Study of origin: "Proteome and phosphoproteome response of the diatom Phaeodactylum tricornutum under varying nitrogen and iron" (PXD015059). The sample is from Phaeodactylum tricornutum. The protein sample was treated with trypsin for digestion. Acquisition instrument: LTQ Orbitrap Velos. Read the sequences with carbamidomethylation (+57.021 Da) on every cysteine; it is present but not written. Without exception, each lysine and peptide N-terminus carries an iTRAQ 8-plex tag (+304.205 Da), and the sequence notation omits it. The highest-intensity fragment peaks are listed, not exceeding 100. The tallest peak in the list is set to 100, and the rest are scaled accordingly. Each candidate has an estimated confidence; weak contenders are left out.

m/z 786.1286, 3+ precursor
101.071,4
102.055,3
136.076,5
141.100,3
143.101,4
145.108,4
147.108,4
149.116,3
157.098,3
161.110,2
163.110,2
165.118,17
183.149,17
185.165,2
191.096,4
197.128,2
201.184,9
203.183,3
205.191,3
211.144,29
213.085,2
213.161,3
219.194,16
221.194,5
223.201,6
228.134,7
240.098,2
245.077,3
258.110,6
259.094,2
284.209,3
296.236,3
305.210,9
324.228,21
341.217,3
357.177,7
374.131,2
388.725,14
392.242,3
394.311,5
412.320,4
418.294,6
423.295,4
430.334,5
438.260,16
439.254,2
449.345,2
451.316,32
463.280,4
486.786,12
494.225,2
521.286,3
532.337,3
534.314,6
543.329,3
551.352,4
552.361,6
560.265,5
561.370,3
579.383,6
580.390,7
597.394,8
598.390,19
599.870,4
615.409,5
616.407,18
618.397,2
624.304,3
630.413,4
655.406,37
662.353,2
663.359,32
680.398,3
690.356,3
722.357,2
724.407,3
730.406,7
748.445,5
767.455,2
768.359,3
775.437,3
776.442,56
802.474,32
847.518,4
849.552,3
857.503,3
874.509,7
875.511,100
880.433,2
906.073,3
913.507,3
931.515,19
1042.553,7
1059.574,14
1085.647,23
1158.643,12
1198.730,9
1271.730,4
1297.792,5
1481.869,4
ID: SAAELVPIIVQEFGFK (prob. 0.99)
PTMs: only the fixed ones
Theoretical neutral mass: 2355.3663 Da
Error: -1.0 ppm
Intensity explained: 66%
Bonds covered: 14 of 15
Organism: Phaeodactylum tricornutum
Neutral mass: 2355.364 Da
Order not fixed by the main ion series: P7-I8
Matched peaks: 101.071 = immonium Q; 102.055 = immonium E; 183.149 = int. PI-CO; 185.165 = int. LV-CO; 197.128 = int. VP; 211.144 = int. PI; 213.161 = int. LV; 228.134 = int. VQ; 240.098 = int. QE-H2O; 258.110 = int. QE; 305.210 = intact tag; 324.228 = int. PII; 341.217 = int. IVQ; 357.177 = int. VQE; 392.242 = b(1); 423.295 = int. LVPI; 439.254 = int. ELVP; 451.316 = y(1); 463.280 = b(2); 521.286 = y(6)-H2O^2; 534.314 = b(3); 551.352 = int. PIIVQ; 598.390 = y(2); 655.406 = y(3); 663.359 = b(4); 680.398 = int. PIIVQE; 748.445 = a(5); 776.442 = b(5); 802.474 = y(4); 847.518 = y(12)^2; 857.503 = b(6)-H2O; 875.511 = b(6); 913.507 = y(5)-H2O; 931.515 = y(5); 1042.553 = y(6)-NH3; 1059.574 = y(6); 1085.647 = b(8); 1158.643 = y(7); 1198.730 = b(9); 1271.730 = y(8); 1297.792 = b(10); 1481.869 = y(10)